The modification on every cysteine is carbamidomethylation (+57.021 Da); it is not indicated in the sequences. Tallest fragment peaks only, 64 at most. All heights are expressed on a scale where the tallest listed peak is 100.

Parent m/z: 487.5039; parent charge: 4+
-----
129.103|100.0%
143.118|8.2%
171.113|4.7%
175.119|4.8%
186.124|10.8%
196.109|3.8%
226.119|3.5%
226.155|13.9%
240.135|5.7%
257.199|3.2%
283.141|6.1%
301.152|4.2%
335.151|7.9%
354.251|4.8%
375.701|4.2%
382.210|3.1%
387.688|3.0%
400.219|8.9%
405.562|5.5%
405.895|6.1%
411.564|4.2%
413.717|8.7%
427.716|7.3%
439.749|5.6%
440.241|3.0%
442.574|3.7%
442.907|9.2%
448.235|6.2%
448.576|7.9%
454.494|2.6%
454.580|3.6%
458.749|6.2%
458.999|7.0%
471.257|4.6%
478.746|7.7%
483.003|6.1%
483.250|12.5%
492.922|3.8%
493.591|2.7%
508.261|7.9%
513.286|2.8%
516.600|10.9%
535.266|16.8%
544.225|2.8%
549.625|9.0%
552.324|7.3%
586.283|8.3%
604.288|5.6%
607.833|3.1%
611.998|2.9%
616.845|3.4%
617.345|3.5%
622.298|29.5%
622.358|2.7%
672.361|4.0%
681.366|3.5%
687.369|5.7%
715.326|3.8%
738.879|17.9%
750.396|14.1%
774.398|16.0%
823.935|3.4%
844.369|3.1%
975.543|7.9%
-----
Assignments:
* 143.12 = int(VA-CO)
* 171.11 = int(VA)
* 175.12 = y_1
* 186.12 = int(GK)
* 226.16 = int(KP)
* 257.20 = int(KK)
* 283.14 = b_3-H2O
* 301.15 = b_3
* 335.15 = y_2
* 354.25 = int(KPK)
* 375.70 = y_6(2+)
* 382.21 = b_4-H2O
* 400.22 = b_4
* 411.56 = y_10(3+)
* 439.75 = y_7(2+)
* 442.57 = b_12(3+)
* 448.24 = y_3
* 454.58 = y_11(3+)
* 458.75 = y_16(4+)
* 459.00 = y_16(4+) M+1
* 471.26 = b_5
* 483.00 = parent-H2O(4+)
* 483.25 = parent-NH3(4+)
* 492.92 = y_12(3+)
* 516.60 = y_13(3+)
* 535.27 = y_4
* 549.63 = y_14(3+)
* 552.32 = y_9(2+)
* 586.28 = b_6
* 604.29 = y_5-H2O
* 607.83 = y_10-H2O(2+)
* 616.85 = y_10(2+)
* 617.35 = y_10(2+) M+1
* 622.30 = y_5
* 672.36 = y_11-H2O(2+)
* 681.37 = y_11(2+)
* 715.33 = b_7
* 738.88 = y_12(2+)
* 750.40 = y_6
* 774.40 = y_13(2+)
* 823.94 = y_14(2+)
* 844.37 = b_8
* 975.54 = y_8
Potential peptides:
1. DGKVADEEKPKKSSLCR (confident, 99%)
Mods: only the fixed ones
Formula: C80H139N25O29S
Explained intensity: 61%
Cleavages seen: 15 of 16
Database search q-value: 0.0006
Order not fixed by the main ion series: G2-K3

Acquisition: Digestion of the proteins employed Asp-N. The measurements used Orbitrap Exploris 480 as the mass spectrometer and HCD for fragmentation.